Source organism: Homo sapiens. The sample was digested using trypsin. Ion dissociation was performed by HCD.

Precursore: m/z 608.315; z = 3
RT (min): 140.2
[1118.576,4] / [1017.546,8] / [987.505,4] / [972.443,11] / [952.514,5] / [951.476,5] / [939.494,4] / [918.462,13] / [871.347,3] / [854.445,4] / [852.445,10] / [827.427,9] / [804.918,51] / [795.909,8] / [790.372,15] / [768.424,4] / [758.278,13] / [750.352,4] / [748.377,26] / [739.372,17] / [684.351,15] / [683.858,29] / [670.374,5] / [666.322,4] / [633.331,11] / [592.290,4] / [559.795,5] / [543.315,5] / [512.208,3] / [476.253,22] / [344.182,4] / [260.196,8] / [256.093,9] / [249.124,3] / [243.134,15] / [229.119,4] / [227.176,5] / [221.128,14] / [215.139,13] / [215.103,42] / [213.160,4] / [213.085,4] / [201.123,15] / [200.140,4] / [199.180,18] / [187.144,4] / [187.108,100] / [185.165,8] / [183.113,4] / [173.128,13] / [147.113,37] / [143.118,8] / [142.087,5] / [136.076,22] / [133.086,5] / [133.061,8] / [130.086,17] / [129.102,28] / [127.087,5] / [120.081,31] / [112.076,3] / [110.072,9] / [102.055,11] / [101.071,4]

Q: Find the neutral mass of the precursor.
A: 1821.923 Da, from (m/z − 1.00728) × 3.

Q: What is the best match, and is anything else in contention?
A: DVLETFTVKSC[Carbamidomethyl]PDAIK
Certainty: high, 99%

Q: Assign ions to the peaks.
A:
147.113	y1
260.196	y2
543.315	y5
790.372	y7
918.462	y8
1017.546	y9
1118.576	y10
559.795	y10 2+
633.331	y11 2+
683.858	y12 2+
748.377	y13 2+
804.918	y14 2+
854.445	y15 2+
215.103	b2
129.102	y1-H2O
130.086	y1-NH3
739.372	y13-H2O 2+
795.909	y14-H2O 2+
187.108	a2
173.128	int(TV-CO)
183.113	int(TV-H2O)
185.165	int(VL-CO)
201.123	int(TV)
213.085	int(PD)
213.160	int(VL)
215.139	int(LE-CO)
221.128	int(TF-CO)
243.134	int(LE)
249.124	int(TF)
344.182	int(LET)
102.055	imm. E
120.081	imm. F

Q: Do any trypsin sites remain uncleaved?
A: It contains 1, located after K9.